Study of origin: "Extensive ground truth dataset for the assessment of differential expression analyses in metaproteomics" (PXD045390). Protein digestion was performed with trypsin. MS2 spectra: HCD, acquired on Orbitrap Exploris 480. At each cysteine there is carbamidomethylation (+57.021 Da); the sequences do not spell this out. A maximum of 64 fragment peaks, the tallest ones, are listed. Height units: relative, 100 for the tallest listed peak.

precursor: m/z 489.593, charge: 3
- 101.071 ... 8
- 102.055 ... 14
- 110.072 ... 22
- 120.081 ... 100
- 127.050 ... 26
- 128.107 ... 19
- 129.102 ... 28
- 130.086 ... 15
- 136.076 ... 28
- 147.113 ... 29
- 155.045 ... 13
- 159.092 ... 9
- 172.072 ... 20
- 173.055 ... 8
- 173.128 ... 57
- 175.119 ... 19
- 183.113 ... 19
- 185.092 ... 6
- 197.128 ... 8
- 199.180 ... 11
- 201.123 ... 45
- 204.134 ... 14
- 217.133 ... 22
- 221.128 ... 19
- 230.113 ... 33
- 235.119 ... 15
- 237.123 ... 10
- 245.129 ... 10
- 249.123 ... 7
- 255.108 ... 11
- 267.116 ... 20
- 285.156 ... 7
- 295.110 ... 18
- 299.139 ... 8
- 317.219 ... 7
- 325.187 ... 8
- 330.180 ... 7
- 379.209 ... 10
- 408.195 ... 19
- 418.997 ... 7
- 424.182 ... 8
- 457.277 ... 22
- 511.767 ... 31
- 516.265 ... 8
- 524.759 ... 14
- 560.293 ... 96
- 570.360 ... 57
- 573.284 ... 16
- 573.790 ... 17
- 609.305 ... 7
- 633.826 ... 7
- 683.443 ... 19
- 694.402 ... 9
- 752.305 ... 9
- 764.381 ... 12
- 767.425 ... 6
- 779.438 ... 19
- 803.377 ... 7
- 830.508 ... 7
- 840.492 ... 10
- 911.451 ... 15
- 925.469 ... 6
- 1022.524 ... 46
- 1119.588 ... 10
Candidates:
1. VTFPPNDLHELGK (0.99)
Modifications: none
Intensity explained: 51%
Bonds covered: 7 of 12
Assignments:
147.113 y1
204.134 y2
317.219 y3
925.469 y8
1022.524 y9
511.767 y9^2
1119.588 y10
560.293 y10^2
633.826 y11^2
201.123 b2
129.102 y1-H2O
130.086 y1-NH3
183.113 b2-H2O
330.180 b3-H2O
173.128 a2
217.133 internal-FP-CO
221.128 internal-TF-CO
245.129 internal-FP
249.123 internal-TF
424.182 internal-PPND
102.055 Imm-E
110.072 Imm-H
120.081 Imm-F
Further peaks fit a co-eluting peptide: GNGDETYAPHFTFHGFR, 4+, precursor 488.97. Ions: b2 172.072, y1 175.119, y3 379.209, y4 516.265, y6 764.381, y7 911.451